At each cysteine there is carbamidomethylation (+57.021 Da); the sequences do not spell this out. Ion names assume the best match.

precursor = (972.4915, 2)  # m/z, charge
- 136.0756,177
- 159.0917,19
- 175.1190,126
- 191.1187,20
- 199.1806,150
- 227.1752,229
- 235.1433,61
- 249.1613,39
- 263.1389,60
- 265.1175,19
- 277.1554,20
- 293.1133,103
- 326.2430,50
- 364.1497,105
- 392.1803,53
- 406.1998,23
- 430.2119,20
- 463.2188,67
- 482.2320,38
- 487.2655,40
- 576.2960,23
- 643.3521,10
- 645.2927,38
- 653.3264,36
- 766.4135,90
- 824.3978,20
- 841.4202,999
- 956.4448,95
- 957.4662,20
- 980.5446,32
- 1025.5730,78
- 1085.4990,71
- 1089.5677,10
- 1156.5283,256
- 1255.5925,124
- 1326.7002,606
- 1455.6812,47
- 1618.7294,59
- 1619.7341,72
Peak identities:
ion	m/z
Y immonium	136.0756
y1	175.1190
a2	199.1806
b2	227.1752
internal-VY-CO	235.1433
internal-VY	263.1389
internal-YE-CO	265.1175
internal-YE	293.1133
b3	326.2430
internal-YEA	364.1497
internal-VYE	392.1803
internal-VYEA	463.2188
y4	482.2320
y5	645.2927
y7-NH3	824.3978
y7	841.4202
y8	956.4448
y9	1085.4990
y10	1156.5283
y11	1255.5925
y13	1455.6812
y14	1618.7294
y14 13C	1619.7341
Best hit: ILVYEAVAEDPVYSGYR
Conf.: near certain, 99%
Mods: none
Elemental formula: C90H134N20O28
Monoisotopic mass: 1942.9676 Da
Mass error: +0.4 ppm
Matched intensity: 74%
Cleavages seen: 11 of 16
Measured neutral mass: 1942.968 Da

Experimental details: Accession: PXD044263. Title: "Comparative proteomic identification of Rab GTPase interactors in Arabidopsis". Sample organism: Arabidopsis thaliana. The sample: strain: Col-0; material: roots; treatment: naphthyl acetic acid; dose: 5 µM; time: 3 days after treatment (17 days growth); medium: 0.3x Murashige and Skoog, 1% sucrose, liquid; extract: anti-GFP co-immunoprecipitation of crosslinked microsomes. Digestion protease: trypsin. Measured on Q Exactive.